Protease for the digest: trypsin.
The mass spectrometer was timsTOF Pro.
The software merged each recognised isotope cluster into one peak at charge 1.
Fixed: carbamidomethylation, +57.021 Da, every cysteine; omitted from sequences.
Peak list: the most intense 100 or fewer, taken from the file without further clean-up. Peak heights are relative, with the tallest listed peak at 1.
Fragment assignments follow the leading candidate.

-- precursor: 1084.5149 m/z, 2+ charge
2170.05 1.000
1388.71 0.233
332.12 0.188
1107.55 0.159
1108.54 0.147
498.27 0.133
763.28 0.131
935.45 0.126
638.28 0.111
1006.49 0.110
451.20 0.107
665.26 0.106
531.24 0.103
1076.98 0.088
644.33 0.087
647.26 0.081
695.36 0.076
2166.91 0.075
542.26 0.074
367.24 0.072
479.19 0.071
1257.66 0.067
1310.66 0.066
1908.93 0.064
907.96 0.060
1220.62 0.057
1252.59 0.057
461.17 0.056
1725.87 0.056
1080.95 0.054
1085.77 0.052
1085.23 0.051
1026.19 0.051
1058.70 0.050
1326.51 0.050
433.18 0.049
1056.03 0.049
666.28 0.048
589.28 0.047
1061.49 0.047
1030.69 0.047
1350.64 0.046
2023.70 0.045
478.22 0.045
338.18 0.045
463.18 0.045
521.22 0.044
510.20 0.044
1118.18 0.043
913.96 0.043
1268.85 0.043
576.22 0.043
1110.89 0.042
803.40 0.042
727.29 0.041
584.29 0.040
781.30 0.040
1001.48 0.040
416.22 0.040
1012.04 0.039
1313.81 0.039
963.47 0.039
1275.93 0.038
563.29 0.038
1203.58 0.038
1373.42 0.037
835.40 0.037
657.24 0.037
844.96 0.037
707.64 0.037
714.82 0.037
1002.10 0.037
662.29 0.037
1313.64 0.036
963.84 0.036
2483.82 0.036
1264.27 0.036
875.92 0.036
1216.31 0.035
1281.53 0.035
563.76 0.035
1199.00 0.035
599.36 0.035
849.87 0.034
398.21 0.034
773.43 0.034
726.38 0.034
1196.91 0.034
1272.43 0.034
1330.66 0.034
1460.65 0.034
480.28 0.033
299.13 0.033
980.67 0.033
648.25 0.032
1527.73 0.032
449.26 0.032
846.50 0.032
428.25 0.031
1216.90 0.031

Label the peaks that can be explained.
416.22,y4
531.24,y5 +N[+0.9840]
644.33,y6 +L
935.45,y8 +QY
1006.49,y9 +A
1107.55,y10 +T
1220.62,y11 +I
1388.71,y13 +PA
332.12,b3 +EMA
479.19,b4 +F
665.26,b5 +W
398.21,y4-H2O
1203.58,y11-NH3
647.26,b5-H2O
451.20,a4

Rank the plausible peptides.
* EMAFWDPAITAQYLN[+0.9840]SGPR	very strong, 98%

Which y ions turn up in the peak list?
y4, y5, y6, y8, y9, y10, y11 and y13.

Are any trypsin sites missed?
The peptide contains none.

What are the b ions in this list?
b3, b4 and b5.